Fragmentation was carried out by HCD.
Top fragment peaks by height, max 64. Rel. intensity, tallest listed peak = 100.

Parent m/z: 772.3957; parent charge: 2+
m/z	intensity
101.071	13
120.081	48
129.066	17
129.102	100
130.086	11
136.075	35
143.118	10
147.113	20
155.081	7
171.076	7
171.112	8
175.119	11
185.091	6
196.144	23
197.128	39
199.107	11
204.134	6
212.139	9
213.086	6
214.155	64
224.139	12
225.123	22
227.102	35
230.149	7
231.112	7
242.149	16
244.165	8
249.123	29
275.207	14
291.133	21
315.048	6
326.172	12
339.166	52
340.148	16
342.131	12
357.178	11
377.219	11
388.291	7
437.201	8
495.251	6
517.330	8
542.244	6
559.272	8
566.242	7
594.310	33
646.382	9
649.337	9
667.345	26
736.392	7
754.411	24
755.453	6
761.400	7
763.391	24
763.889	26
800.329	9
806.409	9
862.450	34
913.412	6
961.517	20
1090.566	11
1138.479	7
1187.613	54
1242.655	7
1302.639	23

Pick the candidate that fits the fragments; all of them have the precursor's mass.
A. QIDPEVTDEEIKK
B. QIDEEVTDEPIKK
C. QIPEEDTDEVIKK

A

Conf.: 99%
Labelled peaks: 101.071 (a_1), 129.102 (y_1-18), 130.086 (y_1-17), 147.113 (y_1), 185.091 (internal DP-28), 199.107 (internal PE-28), 213.086 (internal DP), 214.155 (a_2), 224.139 (b_2-18), 225.123 (b_2-17), 227.102 (internal PE), 242.149 (b_2), 275.207 (y_2), 326.172 (internal IDP), 339.166 (b_3-18), 340.148 (b_3-17), 342.131 (internal DPE), 357.178 (b_3), 388.291 (y_3), 437.201 (b_4-17), 517.330 (y_4), 542.244 (internal PEVTD), 566.242 (b_5-17), 594.310 (y_10^2), 646.382 (y_5), 761.400 (y_6), 763.391 (precursor-18^2), 763.889 (precursor-18^2 13C), 862.450 (y_7), 961.517 (y_8), 1090.566 (y_9), 1138.479 (b_10-18), 1187.613 (y_10), 1302.639 (y_11)